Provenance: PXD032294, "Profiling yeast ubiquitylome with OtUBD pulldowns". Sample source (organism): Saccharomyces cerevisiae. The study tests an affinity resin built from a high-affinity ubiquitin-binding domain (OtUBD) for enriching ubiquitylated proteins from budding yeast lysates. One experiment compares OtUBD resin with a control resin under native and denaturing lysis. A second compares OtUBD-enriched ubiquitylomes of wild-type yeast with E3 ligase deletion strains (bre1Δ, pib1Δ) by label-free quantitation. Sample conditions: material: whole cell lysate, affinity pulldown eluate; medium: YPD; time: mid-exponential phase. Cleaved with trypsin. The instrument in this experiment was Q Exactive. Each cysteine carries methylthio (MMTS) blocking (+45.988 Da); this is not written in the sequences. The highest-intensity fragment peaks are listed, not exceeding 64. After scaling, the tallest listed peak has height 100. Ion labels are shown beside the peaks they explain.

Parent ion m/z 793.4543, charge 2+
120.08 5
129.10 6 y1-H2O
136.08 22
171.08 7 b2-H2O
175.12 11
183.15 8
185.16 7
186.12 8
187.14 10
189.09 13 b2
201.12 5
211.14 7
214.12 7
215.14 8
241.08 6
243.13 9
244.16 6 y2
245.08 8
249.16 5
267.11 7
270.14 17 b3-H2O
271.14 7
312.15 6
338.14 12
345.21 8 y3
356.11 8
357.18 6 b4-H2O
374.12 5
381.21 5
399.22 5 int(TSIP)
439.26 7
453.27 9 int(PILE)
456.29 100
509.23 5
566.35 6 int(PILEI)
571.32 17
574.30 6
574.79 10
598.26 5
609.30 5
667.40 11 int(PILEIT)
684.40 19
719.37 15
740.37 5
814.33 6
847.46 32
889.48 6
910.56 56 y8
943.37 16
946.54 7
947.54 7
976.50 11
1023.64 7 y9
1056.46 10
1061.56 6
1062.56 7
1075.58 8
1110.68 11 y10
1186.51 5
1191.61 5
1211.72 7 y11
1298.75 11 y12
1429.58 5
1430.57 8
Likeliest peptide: STVSTSIPILEITPK (99%)
Precursor error: -2.1 ppm | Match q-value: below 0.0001 | Species: Saccharomyces cerevisiae